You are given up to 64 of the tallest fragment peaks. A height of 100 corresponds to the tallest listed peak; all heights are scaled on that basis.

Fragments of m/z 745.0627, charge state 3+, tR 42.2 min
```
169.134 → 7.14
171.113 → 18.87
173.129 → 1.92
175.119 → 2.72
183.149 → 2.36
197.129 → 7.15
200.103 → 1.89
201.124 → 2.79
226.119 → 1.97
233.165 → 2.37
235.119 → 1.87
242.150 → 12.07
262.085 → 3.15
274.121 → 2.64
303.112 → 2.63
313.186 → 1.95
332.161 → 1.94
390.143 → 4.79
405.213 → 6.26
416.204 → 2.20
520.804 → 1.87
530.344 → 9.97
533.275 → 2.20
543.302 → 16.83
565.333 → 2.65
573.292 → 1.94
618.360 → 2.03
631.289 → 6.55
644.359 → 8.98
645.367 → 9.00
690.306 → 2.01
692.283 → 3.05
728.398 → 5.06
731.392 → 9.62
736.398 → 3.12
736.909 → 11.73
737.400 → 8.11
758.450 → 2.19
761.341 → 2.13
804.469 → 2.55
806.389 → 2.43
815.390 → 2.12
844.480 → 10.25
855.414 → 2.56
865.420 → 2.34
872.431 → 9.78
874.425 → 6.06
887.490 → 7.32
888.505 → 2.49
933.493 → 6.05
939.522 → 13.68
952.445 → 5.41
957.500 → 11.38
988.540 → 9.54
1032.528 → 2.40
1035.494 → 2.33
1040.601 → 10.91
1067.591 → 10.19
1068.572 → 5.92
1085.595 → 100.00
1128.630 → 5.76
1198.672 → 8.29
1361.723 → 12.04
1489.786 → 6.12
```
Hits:
  VAASC(+71.04)GAIQYIPTELDQVRK 65%
  anything else 35%
Explained peaks: y4+ (530.344) | y5+ (645.367) | y6+ (758.450) | y7+ (887.490) | y8+ (988.540) | y9+ (1085.595) | y9++ (543.302) | y10+ (1198.672) | y12+ (1489.786) | b2+ (171.113) | b3+ (242.150) | b7+ (631.289) | b9+ (872.431) | b10+ (1035.494) | y9-H2O+ (1067.591) | y9-NH3+ (1068.572) | y12-H2O++ (736.398) | b9-NH3+ (855.414) | internal SC(+71.04) (262.085) | internal C(+71.04)GA (303.112) | internal AIQ (313.186) | internal ASC(+71.04)G (390.143) | internal IQY (405.213)

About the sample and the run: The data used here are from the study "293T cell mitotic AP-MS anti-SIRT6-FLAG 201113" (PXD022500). Taxon: Homo sapiens. Sample conditions: strain: HEK293T; material: cells; treatment: paclitaxel (mitotic arrest); time: mitosis; medium: DMEM with 10% fetal bovine serum; extract: anti-FLAG immunoprecipitation, in-gel digest. Digestion protease: trypsin. MS/MS on Q Exactive HF, fragmentation by HCD.